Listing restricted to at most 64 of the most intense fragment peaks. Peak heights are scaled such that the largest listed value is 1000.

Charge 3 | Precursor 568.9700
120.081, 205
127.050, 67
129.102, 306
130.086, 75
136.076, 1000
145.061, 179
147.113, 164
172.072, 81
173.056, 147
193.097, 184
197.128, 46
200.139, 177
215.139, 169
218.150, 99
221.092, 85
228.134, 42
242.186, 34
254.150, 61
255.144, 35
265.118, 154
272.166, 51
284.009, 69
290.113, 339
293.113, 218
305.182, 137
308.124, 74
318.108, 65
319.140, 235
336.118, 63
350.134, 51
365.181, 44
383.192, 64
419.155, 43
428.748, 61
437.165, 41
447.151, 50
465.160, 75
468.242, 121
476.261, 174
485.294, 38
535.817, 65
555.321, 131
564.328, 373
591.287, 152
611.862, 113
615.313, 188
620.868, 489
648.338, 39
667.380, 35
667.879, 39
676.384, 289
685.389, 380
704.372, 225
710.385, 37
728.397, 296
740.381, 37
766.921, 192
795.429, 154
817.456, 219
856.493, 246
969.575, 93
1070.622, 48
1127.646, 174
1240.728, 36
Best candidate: N(deam)GYEIGTIKLFYSAK
Chance of being right: 0.90
Competing matches: n/a
Molecular formula: C80H121N17O24
Calculated mass: 1703.8770 Da
Backbone bonds with an ion: 14 of 14
Organism: Homo sapiens
Observed mass: 1703.888 Da
Order taken from the database: none
Fragment assignments: {"y1": 147.113, "y2": 218.150, "y3": 305.182, "y4": 468.242, "y5": 615.313, "y6": 728.397, "y7": 856.493, "y7(2+)": 428.748, "y8": 969.575, "y8(2+)": 485.294, "y9": 1070.622, "y9(2+)": 535.817, "y10": 1127.646, "y10(2+)": 564.328, "y11": 1240.728, "y11(2+)": 620.868, "y12(2+)": 685.389, "y13(2+)": 766.921, "y14(2+)": 795.429, "b2": 173.056, "b3": 336.118, "b4": 465.160, "y1-18": 129.102, "y1-17": 130.086, "y2-18": 200.139, "y6-18": 710.385, "y10-18(2+)": 555.321, "y11-18(2+)": 611.862, "y12-18(2+)": 676.384, "b3-18": 318.108, "b4-18": 447.151, "a2": 145.061, "a3": 308.124, "a4": 437.165, "int. GY-28": 193.097, "int. TI-18": 197.128, "int. TI": 215.139, "int. GY": 221.092, "int. IK": 242.186, "int. YE-28": 265.118, "int. YE": 293.113, "int. GYE": 350.134, "imm(F)": 120.081, "imm(Y)": 136.076}

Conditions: Sample species: Homo sapiens. Protease: trypsin. Precursor fragmentation: HCD.